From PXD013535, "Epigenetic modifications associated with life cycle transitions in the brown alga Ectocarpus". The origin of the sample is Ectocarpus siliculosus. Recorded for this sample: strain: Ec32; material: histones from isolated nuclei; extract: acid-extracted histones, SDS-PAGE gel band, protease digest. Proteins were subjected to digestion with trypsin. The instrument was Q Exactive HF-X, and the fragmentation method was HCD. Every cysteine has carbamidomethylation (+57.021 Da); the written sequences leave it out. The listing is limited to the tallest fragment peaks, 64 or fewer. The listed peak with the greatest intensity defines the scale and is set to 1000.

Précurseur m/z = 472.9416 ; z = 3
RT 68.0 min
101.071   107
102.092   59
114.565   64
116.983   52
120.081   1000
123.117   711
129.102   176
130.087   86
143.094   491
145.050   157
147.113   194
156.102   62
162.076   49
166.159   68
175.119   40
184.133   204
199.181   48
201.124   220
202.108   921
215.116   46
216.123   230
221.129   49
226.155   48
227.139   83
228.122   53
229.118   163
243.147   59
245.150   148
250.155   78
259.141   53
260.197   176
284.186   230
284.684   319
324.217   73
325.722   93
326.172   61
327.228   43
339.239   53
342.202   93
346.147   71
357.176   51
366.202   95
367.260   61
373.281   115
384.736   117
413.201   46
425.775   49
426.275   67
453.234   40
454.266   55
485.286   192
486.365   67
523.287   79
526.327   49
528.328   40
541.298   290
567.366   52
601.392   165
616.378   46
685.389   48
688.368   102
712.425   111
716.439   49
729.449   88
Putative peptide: KPLDSFQDILLK (99%)
PTMs: none
Elemental formula: C66H109N15O19
Calculated mass: 1415.8024 Da
Mass error: +0.4 ppm
Share of listed intensity explained: 35%
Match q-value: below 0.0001
Organism: Ectocarpus siliculosus
Measured neutral mass: 1415.803 Da
Order taken from the database: K1-P2
Identified fragments:
imm(Q) 101.071
imm(F) 120.081
y(1)-H2O 129.102
y(1)-NH3 130.087
y(1) 147.113
b(2) 226.155
y(2) 260.197
int(PLD) 326.172
b(3) 339.239
int(DIL) 342.202
int(QDI) 357.176
y(3) 373.281
int(PLDS) 413.201
b(4) 454.266
y(4) 486.365
b(5)-H2O 523.287
b(5) 541.298
y(5) 601.392
b(6) 688.368
y(6)-NH3 712.425
y(6) 729.449